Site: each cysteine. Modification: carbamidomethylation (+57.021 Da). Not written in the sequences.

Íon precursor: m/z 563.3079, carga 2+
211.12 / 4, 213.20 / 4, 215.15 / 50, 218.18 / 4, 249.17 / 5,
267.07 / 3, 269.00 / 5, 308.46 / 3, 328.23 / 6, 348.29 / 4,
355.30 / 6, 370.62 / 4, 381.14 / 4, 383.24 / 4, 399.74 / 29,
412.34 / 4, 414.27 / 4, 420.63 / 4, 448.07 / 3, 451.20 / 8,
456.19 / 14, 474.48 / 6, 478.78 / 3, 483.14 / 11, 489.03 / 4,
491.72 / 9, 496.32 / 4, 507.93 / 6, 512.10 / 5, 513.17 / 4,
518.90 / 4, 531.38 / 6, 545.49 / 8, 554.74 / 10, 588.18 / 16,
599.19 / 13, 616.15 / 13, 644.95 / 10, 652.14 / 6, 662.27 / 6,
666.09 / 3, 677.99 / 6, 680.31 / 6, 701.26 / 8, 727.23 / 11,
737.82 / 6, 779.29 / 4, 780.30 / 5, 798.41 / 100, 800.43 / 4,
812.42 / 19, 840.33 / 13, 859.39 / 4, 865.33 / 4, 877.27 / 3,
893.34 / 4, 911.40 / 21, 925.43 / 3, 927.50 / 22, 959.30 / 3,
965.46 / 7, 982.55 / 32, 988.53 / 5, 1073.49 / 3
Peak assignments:
m/z 451.20: y4
m/z 588.18: y5
m/z 701.26: y6
m/z 798.41: y7
m/z 399.74: y7^2+
m/z 911.40: y8
m/z 456.19: y8^2+
m/z 215.15: b2
m/z 328.23: b3
m/z 780.30: y7-H2O
m/z 893.34: y8-H2O
Shortlist:
#1 TLLPLHCGSK (confidence 99%)
Modifications: only the fixed ones
Mass error: +0.0 ppm
Cleavages seen: 5 of 9
From protein: Secretory phospholipase A2 receptor (PLA2R1, Q13018)
Species: Homo sapiens
Measured neutral mass: 1124.601 Da
Order not shown by the fragments: T1-L2, C7-K10

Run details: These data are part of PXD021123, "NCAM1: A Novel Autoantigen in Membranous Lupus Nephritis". The biological material was derived from Homo sapiens. Enzymatic digestion was performed using trypsin. The measurements were made on Orbitrap Fusion Lumos. Fragment m/z values are accurate only to about 0.5.